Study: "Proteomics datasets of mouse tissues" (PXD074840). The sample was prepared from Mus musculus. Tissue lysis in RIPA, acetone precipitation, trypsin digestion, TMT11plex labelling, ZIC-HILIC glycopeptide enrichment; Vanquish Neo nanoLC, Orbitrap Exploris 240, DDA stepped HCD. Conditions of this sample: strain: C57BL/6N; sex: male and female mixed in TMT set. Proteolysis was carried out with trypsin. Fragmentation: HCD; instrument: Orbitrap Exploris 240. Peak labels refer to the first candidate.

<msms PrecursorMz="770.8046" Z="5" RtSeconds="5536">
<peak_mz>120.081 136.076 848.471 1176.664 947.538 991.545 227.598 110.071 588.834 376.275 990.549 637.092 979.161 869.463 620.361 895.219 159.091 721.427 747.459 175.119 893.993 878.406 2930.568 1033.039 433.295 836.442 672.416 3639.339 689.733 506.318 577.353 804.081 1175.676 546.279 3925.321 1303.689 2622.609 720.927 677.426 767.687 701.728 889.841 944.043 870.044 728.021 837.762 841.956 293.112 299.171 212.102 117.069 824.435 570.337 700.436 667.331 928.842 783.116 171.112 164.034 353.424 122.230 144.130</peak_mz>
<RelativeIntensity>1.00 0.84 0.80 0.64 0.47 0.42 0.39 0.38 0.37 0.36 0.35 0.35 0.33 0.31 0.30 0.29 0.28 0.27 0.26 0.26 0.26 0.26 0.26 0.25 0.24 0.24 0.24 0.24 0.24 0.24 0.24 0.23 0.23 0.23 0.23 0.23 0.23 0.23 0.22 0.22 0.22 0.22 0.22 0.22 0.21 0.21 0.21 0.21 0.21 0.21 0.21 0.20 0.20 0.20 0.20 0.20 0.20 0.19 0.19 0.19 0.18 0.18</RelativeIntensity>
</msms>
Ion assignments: 110.071 -> imm. H; 120.081 -> imm. F; 136.076 -> imm. Y; 175.119 -> y1; 506.318 -> b2; 546.279 -> y4; 588.834 -> y10^2; 620.361 -> b3; 848.471 -> b5; 947.538 -> b6; 1176.664 -> y10
Peptide candidates:
1. [TMT6plex]-LYNLDVFQYELNNPMALYGSVPVLLAHSFHR (confidence 60%)
Precursor neutral mass: 3848.987 Da